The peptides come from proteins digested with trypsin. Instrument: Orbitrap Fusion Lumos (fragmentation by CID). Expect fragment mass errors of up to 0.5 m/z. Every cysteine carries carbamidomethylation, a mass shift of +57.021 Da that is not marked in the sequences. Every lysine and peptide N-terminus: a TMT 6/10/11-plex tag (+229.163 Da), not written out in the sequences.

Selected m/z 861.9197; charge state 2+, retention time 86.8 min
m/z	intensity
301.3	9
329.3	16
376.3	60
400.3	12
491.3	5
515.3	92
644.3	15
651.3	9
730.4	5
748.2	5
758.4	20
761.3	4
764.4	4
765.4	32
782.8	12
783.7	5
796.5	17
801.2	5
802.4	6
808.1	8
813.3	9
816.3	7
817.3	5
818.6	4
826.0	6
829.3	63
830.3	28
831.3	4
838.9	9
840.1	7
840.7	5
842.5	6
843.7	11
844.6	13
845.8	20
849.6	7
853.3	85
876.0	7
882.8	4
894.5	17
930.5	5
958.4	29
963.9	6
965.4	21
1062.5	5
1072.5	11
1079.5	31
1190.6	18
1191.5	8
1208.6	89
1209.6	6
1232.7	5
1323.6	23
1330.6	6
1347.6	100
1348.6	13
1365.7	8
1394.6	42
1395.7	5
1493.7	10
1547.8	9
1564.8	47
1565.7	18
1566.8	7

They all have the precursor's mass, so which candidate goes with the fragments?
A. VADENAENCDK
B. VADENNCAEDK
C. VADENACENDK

Final answer: A, VADENAENCDK. Matched fragment ions of the b and y series: 20 for A, 14 for B and 16 for C.

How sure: 99%
Identified fragments: 1347.6 b10+, 515.3 b3+, 1208.6 y8+, 853.3 prec-H2O++, 829.3 b6+, 376.3 y1+, 1394.6 y10+, 765.4 y4+, 1079.5 y7+, 958.4 b7+, 830.3 b6+ M+1, 1323.6 y9+, 965.4 y6+, 758.4 b5+, 1190.6 y8-H2O+, 894.5 y5+, 329.3 b1+, 644.3 b4+, 1348.6 b10+ M+1, 400.3 b2+, 1072.5 b8+, 651.3 y3+, 301.3 a1+, 1209.6 y8+ M+1, 1330.6 b10-NH3+, 730.4 a5+, 1395.7 y10+ M+1, 491.3 y2+, 1062.5 y7-NH3+, 930.5 a7+, 1232.7 b9+